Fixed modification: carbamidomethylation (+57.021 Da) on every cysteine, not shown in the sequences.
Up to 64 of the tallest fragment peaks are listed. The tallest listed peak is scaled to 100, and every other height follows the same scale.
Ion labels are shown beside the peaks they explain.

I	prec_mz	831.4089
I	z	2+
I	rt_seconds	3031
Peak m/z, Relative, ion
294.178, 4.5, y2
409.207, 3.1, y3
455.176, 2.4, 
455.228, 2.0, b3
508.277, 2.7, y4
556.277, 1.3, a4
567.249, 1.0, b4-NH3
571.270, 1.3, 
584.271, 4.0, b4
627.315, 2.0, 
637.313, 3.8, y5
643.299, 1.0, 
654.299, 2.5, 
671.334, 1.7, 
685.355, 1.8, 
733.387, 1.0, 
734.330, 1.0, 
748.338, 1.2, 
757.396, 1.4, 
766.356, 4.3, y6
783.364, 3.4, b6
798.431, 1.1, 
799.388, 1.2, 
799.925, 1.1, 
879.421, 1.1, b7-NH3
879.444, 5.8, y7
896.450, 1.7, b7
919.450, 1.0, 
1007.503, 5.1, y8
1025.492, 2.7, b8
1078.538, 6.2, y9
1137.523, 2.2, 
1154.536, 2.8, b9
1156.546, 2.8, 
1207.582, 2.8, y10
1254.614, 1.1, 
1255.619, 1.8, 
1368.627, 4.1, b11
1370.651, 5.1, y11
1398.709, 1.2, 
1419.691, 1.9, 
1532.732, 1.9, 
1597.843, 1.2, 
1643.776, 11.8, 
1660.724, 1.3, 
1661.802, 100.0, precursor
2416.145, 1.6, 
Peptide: KYYEAQLEEVDFK, almost certain, 99%
Modifications: none
Calculated monoisotopic mass: 1660.7985 Da
Matched intensity: 77%
Bond coverage: 10 of 12
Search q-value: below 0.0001
Measured neutral mass: 1660.803 Da
Order not shown by the fragments: K1-Y2, F12-K13

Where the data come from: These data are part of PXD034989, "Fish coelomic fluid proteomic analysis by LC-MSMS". enzyme=trypsin. Spectrometer: timsTOF Pro.